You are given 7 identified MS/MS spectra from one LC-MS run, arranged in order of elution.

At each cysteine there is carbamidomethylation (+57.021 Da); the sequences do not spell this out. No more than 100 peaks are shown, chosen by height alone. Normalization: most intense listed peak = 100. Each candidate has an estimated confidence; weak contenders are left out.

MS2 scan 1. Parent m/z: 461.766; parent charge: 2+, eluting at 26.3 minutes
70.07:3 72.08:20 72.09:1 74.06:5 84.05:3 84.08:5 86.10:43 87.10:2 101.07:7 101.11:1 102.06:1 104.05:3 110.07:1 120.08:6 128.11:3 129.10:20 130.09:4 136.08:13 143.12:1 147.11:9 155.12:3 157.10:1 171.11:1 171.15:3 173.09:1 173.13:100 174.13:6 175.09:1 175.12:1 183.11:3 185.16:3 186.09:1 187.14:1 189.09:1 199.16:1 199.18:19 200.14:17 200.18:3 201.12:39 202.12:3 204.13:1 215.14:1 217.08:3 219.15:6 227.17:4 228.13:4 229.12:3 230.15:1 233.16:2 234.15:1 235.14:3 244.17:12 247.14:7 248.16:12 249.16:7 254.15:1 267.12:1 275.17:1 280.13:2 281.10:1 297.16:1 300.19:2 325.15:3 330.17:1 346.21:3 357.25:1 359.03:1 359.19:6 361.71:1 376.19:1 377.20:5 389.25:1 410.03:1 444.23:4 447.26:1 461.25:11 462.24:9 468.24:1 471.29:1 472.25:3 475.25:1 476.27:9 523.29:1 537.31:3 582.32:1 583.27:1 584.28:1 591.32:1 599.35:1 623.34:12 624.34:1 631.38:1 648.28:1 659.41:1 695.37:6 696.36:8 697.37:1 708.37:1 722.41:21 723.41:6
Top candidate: TVVFVETK
Match probability: 99%
PTMs: none
Backbone bonds with an ion: 6 of 7
Protein: RNA helicase (PSYICH_LOCUS15060, A0A9P0D6S9)
Location: 508-515
Residues the ladder does not order: T1-V2
Fragment annotation: 72.08 imm. V; 74.06 a1; 84.05 imm. E-H2O; 84.08 imm. K-NH3; 101.11 imm. K; 102.06 imm. E; 120.08 imm. F; 129.10 y1-H2O; 130.09 y1-NH3; 147.11 y1; 173.13 a2; 174.13 a2 iso1; 183.11 b2-H2O; 201.12 b2; 202.12 b2 iso1; 219.15 int(VF-CO); 229.12 int(VE); 230.15 y2-H2O; 247.14 int(VF); 248.16 y2; 300.19 b3; 330.17 int(VET); 346.21 int(VVF); 359.19 y3-H2O; 361.71 y6²⁺; 377.20 y3; 447.26 b4; 475.25 int(VFVE); 476.27 y4; 623.34 y5; 624.34 y5 iso1; 722.41 y6; 723.41 y6 iso1

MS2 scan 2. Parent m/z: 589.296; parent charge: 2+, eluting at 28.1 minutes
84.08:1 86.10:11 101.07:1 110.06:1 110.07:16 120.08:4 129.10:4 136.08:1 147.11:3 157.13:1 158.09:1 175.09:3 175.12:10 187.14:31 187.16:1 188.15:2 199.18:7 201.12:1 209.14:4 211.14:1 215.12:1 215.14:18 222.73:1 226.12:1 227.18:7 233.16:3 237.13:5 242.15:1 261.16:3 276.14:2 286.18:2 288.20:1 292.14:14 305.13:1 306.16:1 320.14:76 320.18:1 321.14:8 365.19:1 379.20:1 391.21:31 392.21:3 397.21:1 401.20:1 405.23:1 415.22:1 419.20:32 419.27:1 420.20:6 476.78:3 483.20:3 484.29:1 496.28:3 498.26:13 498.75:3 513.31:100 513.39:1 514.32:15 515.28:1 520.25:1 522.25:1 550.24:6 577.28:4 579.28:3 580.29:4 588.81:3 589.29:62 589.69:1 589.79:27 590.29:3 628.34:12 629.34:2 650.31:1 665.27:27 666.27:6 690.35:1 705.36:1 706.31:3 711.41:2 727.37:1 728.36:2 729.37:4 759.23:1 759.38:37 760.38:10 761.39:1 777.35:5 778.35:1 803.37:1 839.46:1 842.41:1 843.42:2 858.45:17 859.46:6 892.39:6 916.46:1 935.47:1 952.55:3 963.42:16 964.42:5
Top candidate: (pyro)-QAHVMDPQLR
Match probability: 99%
PTMs: cyclisation to pyroglutamate on the N-terminus
Backbone bonds with an ion: 7 of 9
Protein: Fatty acid synthase (PSYICH_LOCUS15116, A0A9P0DBQ1)
Location: 87-96
Residues the ladder does not order: Q1-A2, P7-Q8
Fragment annotation: 86.10 imm. L/I; 101.07 imm. Q; 110.07 imm. H; 158.09 y1-NH3; 175.12 y1; 209.14 int(HV-CO); 226.12 int(PQ); 237.13 int(HV); 242.15 int(QL); 288.20 y2; 292.14 a3; 306.16 y5-NH3²⁺; 320.14 b3; 321.14 b3 iso1; 391.21 a4; 392.21 a4 iso1; 401.20 b4-H2O; 419.20 b4; 483.20 int(HVMD); 496.28 y4-NH3; 498.26 y8²⁺; 498.75 y8²⁺ iso1; 513.31 y4; 514.32 y4 iso1; 522.25 a5; 550.24 b5; 580.29 prec-H2O²⁺; 589.29 prec²⁺; 589.79 prec²⁺ iso1; 628.34 y5; 629.34 y5 iso1; 665.27 b6; 666.27 b6 iso1; 759.38 y6; 760.38 y6 iso1; 761.39 y6 iso2; 858.45 y7; 859.46 y7 iso1

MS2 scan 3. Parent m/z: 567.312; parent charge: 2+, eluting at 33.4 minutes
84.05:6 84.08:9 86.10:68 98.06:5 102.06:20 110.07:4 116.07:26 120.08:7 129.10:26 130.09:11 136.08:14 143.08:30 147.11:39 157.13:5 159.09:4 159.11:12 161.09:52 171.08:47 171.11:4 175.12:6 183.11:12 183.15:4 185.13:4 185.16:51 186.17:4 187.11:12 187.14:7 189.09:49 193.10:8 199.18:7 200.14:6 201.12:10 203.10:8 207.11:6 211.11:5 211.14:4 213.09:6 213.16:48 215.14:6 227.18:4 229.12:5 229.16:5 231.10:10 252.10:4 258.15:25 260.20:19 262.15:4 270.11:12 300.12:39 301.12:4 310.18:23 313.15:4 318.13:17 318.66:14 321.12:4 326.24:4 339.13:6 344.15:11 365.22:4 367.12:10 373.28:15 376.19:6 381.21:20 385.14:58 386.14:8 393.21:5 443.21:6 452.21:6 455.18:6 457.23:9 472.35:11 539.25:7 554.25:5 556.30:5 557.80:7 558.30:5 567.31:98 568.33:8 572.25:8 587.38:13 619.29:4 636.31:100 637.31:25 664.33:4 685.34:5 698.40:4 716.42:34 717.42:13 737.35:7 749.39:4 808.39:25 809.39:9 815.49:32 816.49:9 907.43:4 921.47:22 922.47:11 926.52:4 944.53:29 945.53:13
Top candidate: VLIAENEAFK
Match probability: 99%
PTMs: none
Backbone bonds with an ion: 5 of 9
Protein: Electron transfer flavoprotein subunit alpha (PSYICH_LOCUS4205, A0A9P0CMN7)
Location: 73-82
Residues the ladder does not order: V1-L2, E5-E7, A8-F9
Fragment annotation: 84.05 imm. E-H2O; 84.08 imm. K-NH3; 86.10 imm. L/I; 102.06 imm. E; 120.08 imm. F; 129.10 y1-H2O; 130.09 y1-NH3; 147.11 y1; 185.16 a2; 186.17 a2 iso1; 213.16 b2; 326.24 b3; 365.22 y3; 567.31 prec²⁺; 737.35 y6; 808.39 y7; 809.39 y7 iso1; 921.47 y8; 922.47 y8 iso1

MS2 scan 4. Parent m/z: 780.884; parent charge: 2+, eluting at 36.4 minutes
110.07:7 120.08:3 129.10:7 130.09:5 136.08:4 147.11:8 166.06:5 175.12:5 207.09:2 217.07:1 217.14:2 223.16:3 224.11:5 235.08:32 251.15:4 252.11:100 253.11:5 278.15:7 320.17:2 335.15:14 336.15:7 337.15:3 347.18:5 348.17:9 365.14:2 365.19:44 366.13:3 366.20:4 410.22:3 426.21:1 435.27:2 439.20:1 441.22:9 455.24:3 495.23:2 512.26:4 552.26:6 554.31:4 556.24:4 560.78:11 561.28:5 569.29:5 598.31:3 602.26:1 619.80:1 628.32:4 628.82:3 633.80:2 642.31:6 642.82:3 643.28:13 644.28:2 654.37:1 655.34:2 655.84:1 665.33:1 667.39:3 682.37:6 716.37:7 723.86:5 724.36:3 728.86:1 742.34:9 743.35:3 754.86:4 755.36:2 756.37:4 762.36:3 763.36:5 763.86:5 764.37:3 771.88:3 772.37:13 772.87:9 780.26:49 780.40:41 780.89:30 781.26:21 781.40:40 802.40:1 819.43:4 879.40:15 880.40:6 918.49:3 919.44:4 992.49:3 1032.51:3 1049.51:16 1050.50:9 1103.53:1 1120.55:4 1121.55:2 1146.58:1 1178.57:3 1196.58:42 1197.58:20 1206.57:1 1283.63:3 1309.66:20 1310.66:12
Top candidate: NHIFGIHVSDYMK
Match probability: 99%
PTMs: none
Backbone bonds with an ion: 12 of 12
Protein: Large ribosomal subunit protein uL18 (PSYICH_LOCUS7835, A0A9P0G8F7)
Location: 197-209
Residues the ladder does not order: none
Fragment annotation: 110.07 imm. H; 120.08 imm. F; 129.10 y1-H2O; 130.09 y1-NH3; 136.08 imm. Y; 147.11 y1; 223.16 int(HI-CO); 224.11 a2; 235.08 b2-NH3; 251.15 int(HI); 252.11 b2; 253.11 b2 iso1; 278.15 y2; 347.18 b3-H2O; 348.17 b3-NH3; 365.19 b3; 366.13 int(SDY); 366.20 b3 iso1; 410.22 b7²⁺; 439.20 int(HVSD); 441.22 y3; 455.24 int(HIFG); 495.23 b4-NH3; 512.26 b4; 556.24 y4; 560.78 b10²⁺; 561.28 b10²⁺ iso1; 569.29 b5; 633.80 b11-NH3²⁺; 642.31 b11²⁺; 642.82 b11²⁺ iso1; 643.28 y5; 644.28 y5 iso1; 654.37 a6; 655.34 y11²⁺; 655.84 y11²⁺ iso1; 665.33 b6-NH3; 682.37 b6; 723.86 y12²⁺; 724.36 y12²⁺ iso1; 742.34 y6; 743.35 y6 iso1; 771.88 prec-H2O²⁺; 772.37 prec-NH3²⁺; 772.87 prec-NH3²⁺ iso1; 780.89 prec²⁺; 802.40 b7-NH3; 819.43 b7; 879.40 y7; 880.40 y7 iso1; 918.49 b8; 992.49 y8; 1049.51 y9; 1103.53 b10-NH3; 1120.55 b10; 1121.55 b10 iso1; 1178.57 y10-H2O; 1196.58 y10; 1197.58 y10 iso1; 1309.66 y11; 1310.66 y11 iso1

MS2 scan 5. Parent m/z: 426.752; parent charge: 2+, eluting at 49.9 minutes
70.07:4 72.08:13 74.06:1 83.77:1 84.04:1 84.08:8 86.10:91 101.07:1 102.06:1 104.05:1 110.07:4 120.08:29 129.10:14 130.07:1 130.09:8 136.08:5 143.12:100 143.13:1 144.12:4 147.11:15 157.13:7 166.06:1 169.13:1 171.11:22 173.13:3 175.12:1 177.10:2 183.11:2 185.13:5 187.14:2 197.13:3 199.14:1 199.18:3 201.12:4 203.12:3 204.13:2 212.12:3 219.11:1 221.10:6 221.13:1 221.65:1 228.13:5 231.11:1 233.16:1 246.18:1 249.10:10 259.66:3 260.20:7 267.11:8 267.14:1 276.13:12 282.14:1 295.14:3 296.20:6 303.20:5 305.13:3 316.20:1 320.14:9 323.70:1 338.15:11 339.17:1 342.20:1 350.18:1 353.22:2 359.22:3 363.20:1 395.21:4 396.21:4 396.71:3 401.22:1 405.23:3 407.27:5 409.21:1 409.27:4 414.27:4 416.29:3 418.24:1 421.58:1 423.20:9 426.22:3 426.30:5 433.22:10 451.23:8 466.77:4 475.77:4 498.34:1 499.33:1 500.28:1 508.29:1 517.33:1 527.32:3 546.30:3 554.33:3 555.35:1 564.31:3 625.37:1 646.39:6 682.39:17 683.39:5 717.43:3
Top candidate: GLGAFFIK
Match probability: 99%
PTMs: none
Backbone bonds with an ion: 6 of 7
Protein: Phospholipid/glycerol acyltransferase domain-containing protein (PSYICH_LOCUS1388, A0A9P0CIE2)
Location: 347-354
Residues the ladder does not order: G1-L2
Fragment annotation: 84.08 imm. K-NH3; 86.10 imm. L/I; 120.08 imm. F; 129.10 y1-H2O; 130.09 y1-NH3; 143.12 a2; 144.12 a2 iso1; 147.11 y1; 171.11 b2; 219.11 int(AF); 228.13 b3; 260.20 y2; 276.13 int(GAF); 295.14 int(FF); 407.27 y3; 418.24 prec-NH3²⁺; 554.33 y4; 625.37 y5; 682.39 y6; 683.39 y6 iso1

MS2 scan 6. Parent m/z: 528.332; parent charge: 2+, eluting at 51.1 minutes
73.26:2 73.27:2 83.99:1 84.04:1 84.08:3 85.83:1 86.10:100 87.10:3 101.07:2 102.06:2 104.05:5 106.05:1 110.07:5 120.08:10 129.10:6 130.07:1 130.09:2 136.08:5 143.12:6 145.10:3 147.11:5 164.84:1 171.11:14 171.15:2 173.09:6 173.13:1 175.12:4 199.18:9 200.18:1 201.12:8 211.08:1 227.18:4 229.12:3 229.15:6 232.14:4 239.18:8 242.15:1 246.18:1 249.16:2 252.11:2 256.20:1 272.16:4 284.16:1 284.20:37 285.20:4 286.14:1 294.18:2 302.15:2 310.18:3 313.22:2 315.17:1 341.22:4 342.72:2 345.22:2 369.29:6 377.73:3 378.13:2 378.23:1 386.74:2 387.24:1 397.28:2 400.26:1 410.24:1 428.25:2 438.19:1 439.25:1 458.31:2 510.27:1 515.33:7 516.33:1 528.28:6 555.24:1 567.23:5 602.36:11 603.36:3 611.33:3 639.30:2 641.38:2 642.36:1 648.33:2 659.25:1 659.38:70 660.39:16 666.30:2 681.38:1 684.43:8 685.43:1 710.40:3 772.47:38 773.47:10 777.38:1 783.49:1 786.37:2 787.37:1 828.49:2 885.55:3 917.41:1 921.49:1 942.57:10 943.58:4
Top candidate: IGIIGSGLIGR
Match probability: 99%
PTMs: none
Backbone bonds with an ion: 10 of 10
Protein: 3-hydroxyacyl-CoA dehydrogenase (PSYICH_LOCUS10169, A0A9P0D389)
Location: 6-16
Residues the ladder does not order: none
Fragment annotation: 86.10 imm. L/I; 87.10 imm. L/I iso1; 143.12 a2; 171.11 b2; 175.12 y1; 199.18 int(II-CO); 200.18 int(II-CO) iso1; 227.18 int(II); 232.14 y2; 256.20 a3; 284.20 b3; 285.20 b3 iso1; 315.17 int(IGSG); 341.22 int(GIIG); 345.22 y3; 369.29 a4; 377.73 y8-H2O²⁺; 378.23 y8-H2O²⁺ iso1; 386.74 y8²⁺; 387.24 y8²⁺ iso1; 397.28 b4; 458.31 y4; 515.33 y5; 516.33 y5 iso1; 602.36 y6; 603.36 y6 iso1; 641.38 y7-H2O; 642.36 y7-NH3; 659.38 y7; 660.39 y7 iso1; 772.47 y8; 773.47 y8 iso1; 885.55 y9; 942.57 y10; 943.58 y10 iso1

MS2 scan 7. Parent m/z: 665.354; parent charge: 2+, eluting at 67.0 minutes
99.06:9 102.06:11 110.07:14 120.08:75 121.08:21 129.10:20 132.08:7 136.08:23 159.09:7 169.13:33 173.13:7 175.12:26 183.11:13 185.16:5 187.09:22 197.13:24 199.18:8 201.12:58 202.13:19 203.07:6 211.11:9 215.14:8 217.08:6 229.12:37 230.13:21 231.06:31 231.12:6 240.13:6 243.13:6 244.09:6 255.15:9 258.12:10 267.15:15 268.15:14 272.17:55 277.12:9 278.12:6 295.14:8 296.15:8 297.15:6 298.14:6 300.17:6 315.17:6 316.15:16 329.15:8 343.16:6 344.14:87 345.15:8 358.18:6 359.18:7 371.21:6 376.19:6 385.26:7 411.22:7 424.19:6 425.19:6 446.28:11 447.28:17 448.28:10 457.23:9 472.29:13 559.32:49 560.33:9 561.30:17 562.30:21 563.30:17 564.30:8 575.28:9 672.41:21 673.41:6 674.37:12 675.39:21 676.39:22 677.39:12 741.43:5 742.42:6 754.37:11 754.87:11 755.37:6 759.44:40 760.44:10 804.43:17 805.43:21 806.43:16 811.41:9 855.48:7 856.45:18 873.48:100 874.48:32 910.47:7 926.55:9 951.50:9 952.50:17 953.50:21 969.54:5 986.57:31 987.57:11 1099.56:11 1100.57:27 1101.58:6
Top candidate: DDLLNSLSSIPR
Match probability: 99%
PTMs: none
Backbone bonds with an ion: 10 of 11
Protein: SHSP domain-containing protein (PSYICH_LOCUS8704, A0A9P0GCU5)
Location: 35-46
Residues the ladder does not order: none
Fragment annotation: 175.12 y1; 203.07 a2; 231.06 b2; 255.15 y2-NH3; 272.17 y2; 315.17 int(LNS); 316.15 a3; 344.14 b3; 345.15 b3 iso1; 385.26 y3; 457.23 b4; 472.29 y4; 559.32 y5; 560.33 y5 iso1; 672.41 y6; 673.41 y6 iso1; 741.43 y7-H2O; 754.37 b7-NH3; 755.37 b7-NH3 iso1; 759.44 y7; 760.44 y7 iso1; 856.45 y8-NH3; 873.48 y8; 874.48 y8 iso1; 969.54 y9-NH3; 986.57 y9; 987.57 y9 iso1

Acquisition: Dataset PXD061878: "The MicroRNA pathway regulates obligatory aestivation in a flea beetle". The biological material was derived from Psylliodes chrysocephalus. Sample details: material: whole body, adult females (pool of 4). The digest was prepared with trypsin. Acquired on Q Exactive with HCD.